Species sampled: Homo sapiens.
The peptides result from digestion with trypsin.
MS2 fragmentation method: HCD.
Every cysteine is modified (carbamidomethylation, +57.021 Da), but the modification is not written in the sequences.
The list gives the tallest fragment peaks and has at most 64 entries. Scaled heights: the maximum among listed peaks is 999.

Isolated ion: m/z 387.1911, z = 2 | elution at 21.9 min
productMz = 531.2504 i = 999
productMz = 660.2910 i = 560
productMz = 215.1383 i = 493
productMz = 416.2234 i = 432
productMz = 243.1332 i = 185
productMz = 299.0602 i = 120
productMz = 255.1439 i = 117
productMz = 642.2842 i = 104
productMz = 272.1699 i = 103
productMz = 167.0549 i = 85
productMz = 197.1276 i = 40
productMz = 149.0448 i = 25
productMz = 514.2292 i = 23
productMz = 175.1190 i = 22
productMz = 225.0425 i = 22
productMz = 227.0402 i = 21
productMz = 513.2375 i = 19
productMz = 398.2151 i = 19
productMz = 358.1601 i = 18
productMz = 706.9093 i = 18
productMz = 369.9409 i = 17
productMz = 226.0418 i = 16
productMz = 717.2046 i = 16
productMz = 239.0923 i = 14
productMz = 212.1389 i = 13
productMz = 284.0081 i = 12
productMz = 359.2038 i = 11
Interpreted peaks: 175.1190 (y1+ +R), 272.1699 (y2+ +P), 359.2038 (y3+ +S), 416.2234 (y4+ +G), 531.2504 (y5+ +D), 660.2910 (y6+ +E), 243.1332 (b2+ +LE), 358.1601 (b3+ +D), 255.1439 (y2-NH3+), 398.2151 (y4-H2O+), 513.2375 (y5-H2O+), 514.2292 (y5-NH3+), 642.2842 (y6-H2O+), 215.1383 (a2+)
Interpretation: LEDGSPR (almost certain, 99%)
PTMs: none | Chemical formula: C31H52N10O13 | Share of listed intensity explained: 88% | Bond coverage: 6 of 6 | Order not fixed by the main ion series: none